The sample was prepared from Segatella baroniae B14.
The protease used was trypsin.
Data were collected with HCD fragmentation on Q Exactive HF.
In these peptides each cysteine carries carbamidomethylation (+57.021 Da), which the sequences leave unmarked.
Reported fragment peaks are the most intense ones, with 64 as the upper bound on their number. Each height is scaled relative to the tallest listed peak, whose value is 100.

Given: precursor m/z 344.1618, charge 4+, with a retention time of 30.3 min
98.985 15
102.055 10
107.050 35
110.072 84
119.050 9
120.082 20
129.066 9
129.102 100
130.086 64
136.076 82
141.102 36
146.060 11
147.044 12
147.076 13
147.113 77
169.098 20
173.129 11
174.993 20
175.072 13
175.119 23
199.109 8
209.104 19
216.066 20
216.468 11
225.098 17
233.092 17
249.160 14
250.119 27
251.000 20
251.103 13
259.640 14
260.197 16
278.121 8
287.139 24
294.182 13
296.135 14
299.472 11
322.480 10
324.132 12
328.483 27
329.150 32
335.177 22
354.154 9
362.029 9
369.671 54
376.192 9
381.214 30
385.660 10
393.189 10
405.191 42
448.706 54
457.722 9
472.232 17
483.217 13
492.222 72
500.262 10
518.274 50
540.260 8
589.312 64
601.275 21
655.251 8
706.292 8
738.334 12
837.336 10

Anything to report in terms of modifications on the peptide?
Negative.

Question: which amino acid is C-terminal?
K (lysine).

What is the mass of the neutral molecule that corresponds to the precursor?
Evaluating 4 × (m/z − 1.00728) gives 1372.618 Da.

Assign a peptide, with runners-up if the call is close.
NYISSAHEHGMK, near certain

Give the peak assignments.
- immonium E, 102.055
- immonium H, 110.072
- y1-H2O, 129.102
- y1-NH3, 130.086
- immonium Y, 136.076
- internal-SS-CO, 147.076
- y1, 147.113
- internal-SS, 175.072
- internal-AH, 209.104
- a2, 250.119
- internal-SAH, 296.135
- y8 3+, 299.472
- internal-EHG, 324.132
- y9 3+, 328.483
- y3, 335.177
- y6 2+, 369.671
- y7 2+, 405.191
- y8 2+, 448.706
- y4, 472.232
- y9-H2O 2+, 483.217
- y9 2+, 492.222
- y5, 601.275
- y6, 738.334

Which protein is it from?
Cycloisomaltooligosaccharide glucanotransferase (PBR_0845, D8E0M0), residues 208 to 219.